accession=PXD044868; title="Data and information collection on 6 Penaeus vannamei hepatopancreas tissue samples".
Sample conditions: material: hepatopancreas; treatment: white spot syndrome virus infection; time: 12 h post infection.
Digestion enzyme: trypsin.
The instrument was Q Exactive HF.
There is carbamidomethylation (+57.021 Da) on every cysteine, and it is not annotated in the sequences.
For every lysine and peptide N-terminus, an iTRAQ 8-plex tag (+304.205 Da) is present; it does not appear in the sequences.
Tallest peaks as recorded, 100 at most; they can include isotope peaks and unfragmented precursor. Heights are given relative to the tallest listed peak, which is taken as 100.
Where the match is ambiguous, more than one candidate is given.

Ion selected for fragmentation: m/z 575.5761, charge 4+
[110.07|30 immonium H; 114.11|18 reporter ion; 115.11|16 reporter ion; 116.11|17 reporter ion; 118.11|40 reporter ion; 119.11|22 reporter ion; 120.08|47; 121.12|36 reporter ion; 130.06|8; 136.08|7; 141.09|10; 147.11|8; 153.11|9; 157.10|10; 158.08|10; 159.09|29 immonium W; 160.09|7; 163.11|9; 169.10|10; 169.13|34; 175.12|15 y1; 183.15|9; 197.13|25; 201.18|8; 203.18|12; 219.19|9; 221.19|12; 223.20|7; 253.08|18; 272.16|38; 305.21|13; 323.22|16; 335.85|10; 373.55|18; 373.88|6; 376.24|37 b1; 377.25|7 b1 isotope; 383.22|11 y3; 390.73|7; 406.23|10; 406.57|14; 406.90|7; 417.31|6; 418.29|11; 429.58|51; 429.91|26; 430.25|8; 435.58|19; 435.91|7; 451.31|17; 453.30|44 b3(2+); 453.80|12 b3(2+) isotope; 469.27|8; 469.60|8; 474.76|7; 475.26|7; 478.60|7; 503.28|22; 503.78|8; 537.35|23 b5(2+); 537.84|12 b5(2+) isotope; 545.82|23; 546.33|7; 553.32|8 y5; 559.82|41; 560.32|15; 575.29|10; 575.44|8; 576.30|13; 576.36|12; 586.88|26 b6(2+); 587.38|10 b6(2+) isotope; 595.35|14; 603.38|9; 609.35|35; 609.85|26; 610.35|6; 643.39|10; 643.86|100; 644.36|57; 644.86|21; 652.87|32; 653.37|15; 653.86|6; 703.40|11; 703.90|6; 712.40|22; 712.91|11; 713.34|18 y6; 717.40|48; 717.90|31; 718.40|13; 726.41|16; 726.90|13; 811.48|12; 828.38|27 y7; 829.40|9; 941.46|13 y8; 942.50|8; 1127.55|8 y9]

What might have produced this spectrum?
1. APKPAVWIDCGIHAR [99%]

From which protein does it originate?
Putative carboxypeptidase A1-like (C7M84_005109, A0A3R7QEK8), residues 272 to 286.

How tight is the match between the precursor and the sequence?
Expected m/z 575.5793; deviation -5.5 ppm.

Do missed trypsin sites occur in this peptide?
Zero missed sites.

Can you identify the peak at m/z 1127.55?
The ion y9 accounts for m/z 1127.55: the last 9 residues (WIDCGIHAR), charge 1+.